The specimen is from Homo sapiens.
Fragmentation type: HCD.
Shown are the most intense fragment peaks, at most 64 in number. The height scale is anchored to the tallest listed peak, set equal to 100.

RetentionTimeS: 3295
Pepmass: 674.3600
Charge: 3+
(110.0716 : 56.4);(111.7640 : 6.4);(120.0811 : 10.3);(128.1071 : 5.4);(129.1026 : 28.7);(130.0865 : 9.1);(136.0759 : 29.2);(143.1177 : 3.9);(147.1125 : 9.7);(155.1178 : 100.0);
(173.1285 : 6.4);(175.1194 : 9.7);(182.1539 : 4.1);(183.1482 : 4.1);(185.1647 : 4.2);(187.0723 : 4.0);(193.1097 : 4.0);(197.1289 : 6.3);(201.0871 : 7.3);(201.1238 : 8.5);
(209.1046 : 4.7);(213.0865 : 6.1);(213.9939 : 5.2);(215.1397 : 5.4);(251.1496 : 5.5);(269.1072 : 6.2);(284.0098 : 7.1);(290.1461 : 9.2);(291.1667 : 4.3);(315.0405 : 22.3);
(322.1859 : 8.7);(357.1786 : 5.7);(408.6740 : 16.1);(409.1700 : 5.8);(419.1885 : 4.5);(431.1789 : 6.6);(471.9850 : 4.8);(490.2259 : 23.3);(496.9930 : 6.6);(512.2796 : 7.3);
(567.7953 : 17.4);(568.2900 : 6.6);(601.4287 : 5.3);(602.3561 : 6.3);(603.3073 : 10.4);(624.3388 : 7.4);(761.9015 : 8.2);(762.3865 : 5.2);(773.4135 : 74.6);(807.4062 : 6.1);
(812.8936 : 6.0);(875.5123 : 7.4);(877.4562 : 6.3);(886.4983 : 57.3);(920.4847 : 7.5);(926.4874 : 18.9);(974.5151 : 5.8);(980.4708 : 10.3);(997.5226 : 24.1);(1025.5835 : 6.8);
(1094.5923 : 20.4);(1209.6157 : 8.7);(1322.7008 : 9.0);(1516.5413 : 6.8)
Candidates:
1) [+42.0106]-ILTEAEIDAHLVALAERD: 0.90
Chemical formula: C88H145N23O31
Mass error: +5.2 ppm
Bonds covered: 11 of 17
Protein: Proteasome subunit alpha type-6 (PSMA6, P60900)
Protein positions: 229-246
Species: Homo sapiens
Neutral mass: 2020.058 Da
Order not fixed by the main ion series: I1-E4, A5-E6, V12-A13, R17-D18
Identified fragments: y2 at 290.1461 | y3 at 419.1885 | y4 at 490.2259 | y5 at 603.3073 | y7 at 773.4135 | y8 at 886.4983 | y9 2+ at 512.2796 | y10 at 1094.5923 | y11 at 1209.6157 | y12 at 1322.7008 | y14 2+ at 761.9015 | b10 2+ at 568.2900 | a1 at 128.1071 | internal-AHL at 322.1859 | internal-TEAE at 431.1789 | immonium H at 110.0716